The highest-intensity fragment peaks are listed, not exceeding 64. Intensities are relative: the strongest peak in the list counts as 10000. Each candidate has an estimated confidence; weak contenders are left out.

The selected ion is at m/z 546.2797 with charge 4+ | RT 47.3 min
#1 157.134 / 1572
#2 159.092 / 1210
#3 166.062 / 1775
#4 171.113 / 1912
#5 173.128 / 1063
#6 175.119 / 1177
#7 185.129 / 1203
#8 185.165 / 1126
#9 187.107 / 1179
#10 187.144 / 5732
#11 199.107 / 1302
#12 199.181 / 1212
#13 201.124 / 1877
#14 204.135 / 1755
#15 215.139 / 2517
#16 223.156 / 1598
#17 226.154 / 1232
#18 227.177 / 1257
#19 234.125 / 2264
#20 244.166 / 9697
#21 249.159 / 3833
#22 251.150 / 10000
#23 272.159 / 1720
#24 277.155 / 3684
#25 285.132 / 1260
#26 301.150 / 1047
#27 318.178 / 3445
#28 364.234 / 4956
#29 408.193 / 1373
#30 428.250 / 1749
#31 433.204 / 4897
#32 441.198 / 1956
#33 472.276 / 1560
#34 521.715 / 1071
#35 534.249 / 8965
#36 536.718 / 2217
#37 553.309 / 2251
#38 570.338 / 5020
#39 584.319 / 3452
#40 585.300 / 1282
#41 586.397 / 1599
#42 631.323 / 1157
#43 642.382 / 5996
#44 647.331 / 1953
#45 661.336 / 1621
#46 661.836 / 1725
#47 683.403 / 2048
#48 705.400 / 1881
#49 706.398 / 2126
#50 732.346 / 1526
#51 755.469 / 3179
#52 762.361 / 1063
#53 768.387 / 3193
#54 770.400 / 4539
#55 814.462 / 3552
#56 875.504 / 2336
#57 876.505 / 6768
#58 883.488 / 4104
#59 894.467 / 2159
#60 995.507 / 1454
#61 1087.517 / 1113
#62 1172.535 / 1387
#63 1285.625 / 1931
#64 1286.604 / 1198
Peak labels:
| m/z | ion |
|---|---|
| 204.135 | y(2)+ |
| 318.178 | y(3)+ |
| 433.204 | y(4)+ |
| 534.249 | y(5)+ |
| 647.331 | y(6)+ |
| 762.361 | y(7)+ |
| 1087.517 | y(10)+ |
| 251.150 | b(2)+ |
| 364.234 | b(3)+ |
| 584.319 | b(5)+ |
| 661.336 | b(11)++ |
| 768.387 | b(13)++ |
| 187.107 | y(2)-NH3+ |
| 301.150 | y(3)-NH3+ |
| 223.156 | a(2)+ |
| 441.198 | PEVD internal |
| 661.836 | b(11)++ 13C |
Peptide call: LHLYGVQFHPEVDLTDNGK - confident, 99%
Modified residues: none | Source protein: GMP synthase (glutamine-hydrolyzing) (PSYICH_LOCUS12116, A0A9P0D1R1) | Position in protein: 176-194

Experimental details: Sample from Psylliodes chrysocephalus. Cleavage enzyme: trypsin. Fragmentation: HCD; instrument: Q Exactive.